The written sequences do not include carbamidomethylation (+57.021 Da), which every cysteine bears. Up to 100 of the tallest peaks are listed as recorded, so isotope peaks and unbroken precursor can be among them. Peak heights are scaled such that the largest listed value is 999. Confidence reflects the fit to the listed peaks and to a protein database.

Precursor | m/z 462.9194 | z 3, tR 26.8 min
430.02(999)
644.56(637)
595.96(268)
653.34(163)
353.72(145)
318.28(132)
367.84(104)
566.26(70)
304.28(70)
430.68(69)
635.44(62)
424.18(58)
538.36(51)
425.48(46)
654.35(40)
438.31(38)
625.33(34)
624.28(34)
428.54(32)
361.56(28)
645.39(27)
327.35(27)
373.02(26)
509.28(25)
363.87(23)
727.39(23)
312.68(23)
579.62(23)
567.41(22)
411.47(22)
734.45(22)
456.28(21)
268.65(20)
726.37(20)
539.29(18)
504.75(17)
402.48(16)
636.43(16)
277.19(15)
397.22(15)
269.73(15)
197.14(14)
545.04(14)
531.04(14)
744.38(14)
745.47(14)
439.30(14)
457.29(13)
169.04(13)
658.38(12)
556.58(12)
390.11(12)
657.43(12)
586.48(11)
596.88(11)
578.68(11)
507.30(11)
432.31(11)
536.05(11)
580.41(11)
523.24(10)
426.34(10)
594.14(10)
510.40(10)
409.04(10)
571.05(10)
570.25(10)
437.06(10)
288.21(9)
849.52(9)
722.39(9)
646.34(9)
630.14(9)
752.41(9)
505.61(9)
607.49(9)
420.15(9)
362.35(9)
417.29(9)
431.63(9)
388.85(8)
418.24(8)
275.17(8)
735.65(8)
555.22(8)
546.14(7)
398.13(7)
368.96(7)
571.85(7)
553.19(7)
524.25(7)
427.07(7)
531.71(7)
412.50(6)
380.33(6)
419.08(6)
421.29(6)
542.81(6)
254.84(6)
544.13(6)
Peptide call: VPNRAPVSGAYAGK
Est. probability: 99%
Chemical formula: C61H99N19O18
Calculated monoisotopic mass: 1385.7415 Da
Intensity explained: 70%
Cleavages seen: 7 of 13
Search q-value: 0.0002
Observed mass: 1385.736 Da
Marked peaks: {"318.28": "b6^2+ or y7-H2O^2+", "327.35": "y7^2+", "353.72": "y11-H2O^3+", "367.84": "b7^2+ or y8-H2O^2+", "411.47": "b8^2+", "425.48": "y9^2+", "430.02": "y13^3+", "438.31": "y4", "439.30": "y4 isotope", "509.28": "y5", "510.40": "y5 isotope", "538.36": "b5", "539.29": "b5 isotope", "566.26": "y6", "567.41": "y6 isotope", "595.96": "y12^2+", "644.56": "y13^2+", "653.34": "y7", "654.35": "y7 isotope", "734.45": "b7"}

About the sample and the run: Species listed for the study: Mus musculus and Rattus norvegicus. Recorded for this sample: material: brain membrane fraction; treatment: affinity purification with anti-NRX3; method: Orbitrap Elite, CID top10. Proteins were cut into peptides with trypsin. MS2 resolution: low (0.5 m/z tolerance).